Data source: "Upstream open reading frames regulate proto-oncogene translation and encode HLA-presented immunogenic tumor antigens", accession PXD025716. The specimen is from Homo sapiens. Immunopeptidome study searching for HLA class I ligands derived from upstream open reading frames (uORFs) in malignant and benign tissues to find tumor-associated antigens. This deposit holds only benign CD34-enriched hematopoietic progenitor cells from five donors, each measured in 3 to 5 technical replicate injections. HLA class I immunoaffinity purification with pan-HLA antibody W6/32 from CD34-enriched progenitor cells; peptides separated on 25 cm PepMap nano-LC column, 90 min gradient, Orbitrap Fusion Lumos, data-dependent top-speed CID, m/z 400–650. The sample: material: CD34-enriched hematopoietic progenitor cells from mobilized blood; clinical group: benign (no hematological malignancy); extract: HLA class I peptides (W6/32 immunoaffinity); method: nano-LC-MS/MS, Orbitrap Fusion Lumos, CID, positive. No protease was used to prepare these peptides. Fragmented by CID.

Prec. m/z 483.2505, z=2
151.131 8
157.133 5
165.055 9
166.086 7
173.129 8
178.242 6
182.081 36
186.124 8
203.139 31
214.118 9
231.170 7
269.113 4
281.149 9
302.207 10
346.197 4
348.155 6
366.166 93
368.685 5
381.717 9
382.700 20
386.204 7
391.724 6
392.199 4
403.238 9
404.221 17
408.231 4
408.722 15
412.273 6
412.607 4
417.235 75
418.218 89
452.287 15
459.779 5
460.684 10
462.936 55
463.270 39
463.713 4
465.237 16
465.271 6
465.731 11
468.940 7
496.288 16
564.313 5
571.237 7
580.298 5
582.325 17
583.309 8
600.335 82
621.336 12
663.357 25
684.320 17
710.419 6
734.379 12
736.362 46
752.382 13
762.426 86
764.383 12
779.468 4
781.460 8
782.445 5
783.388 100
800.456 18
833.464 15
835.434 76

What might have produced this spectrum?
1) NVATTLPSY, 99%

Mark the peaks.
182.081 y1
186.124 a2
214.118 b2
269.113 y2
348.155 y3-H2O
366.166 y3
386.204 b4
580.298 y5
582.325 b6-H2O
583.309 b6-NH3
600.335 b6
734.379 y7-H2O
752.382 y7

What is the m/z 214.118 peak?
Ion: b2. m/z: 214.118. Corresponds to the first 2 residues (NV), charge 1+.

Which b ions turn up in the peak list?
b2, b4 and b6.

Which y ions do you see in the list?
y1, y2, y3, y5 and y7.

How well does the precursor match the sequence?
m/z (calc) = 483.2506; error = -0.1 ppm.